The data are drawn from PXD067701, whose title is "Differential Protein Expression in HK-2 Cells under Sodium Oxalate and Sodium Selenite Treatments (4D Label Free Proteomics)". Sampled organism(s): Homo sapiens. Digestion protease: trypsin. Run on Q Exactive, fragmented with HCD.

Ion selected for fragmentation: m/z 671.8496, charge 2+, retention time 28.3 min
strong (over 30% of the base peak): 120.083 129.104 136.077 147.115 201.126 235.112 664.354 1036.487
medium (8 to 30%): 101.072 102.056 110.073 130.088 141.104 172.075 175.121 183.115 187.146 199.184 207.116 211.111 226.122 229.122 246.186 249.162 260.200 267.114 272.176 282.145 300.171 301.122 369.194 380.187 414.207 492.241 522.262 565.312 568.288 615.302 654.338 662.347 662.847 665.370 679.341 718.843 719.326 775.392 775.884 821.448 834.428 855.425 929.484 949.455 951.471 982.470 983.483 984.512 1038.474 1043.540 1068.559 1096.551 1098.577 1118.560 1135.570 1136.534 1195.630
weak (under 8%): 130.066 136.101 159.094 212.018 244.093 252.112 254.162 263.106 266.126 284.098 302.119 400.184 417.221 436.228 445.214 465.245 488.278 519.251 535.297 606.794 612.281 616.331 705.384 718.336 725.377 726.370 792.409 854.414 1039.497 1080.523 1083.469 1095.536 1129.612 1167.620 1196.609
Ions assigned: [(147.12, "y1 +K"), (260.20, "y2 +L"), (664.35, "y5 +PC[Carbamidomethyl]F"), (792.41, "y6 +Q"), (929.48, "y7 +H"), (465.25, "y7(2+)"), (522.26, "y8(2+) +N"), (615.30, "y9(2+) +W"), (300.17, "b2 +IW"), (414.21, "b3 +N"), (679.34, "b5 +HQ"), (1083.47, "b8 +PC[Carbamidomethyl]F"), (129.10, "y1-H2O"), (130.09, "y1-NH3"), (775.39, "y6-NH3"), (606.79, "y9-NH3(2+)"), (380.19, "b6-NH3(2+)"), (272.18, "a2"), (662.85, "p-H2O(2+)"), (101.07, "imm(Q)"), (110.07, "imm(H)"), (120.08, "imm(F)"), (159.09, "imm(W)")]
Proposed sequence: IWNHQPC[Carbamidomethyl]FLK - 0.99
Molecular formula: C63H91N17O14S | Mass error: +14.5 ppm | Share of listed intensity explained: 31% | Backbone bonds with an ion: 7 of 9 | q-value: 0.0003 | Order not shown by the fragments: P6-F8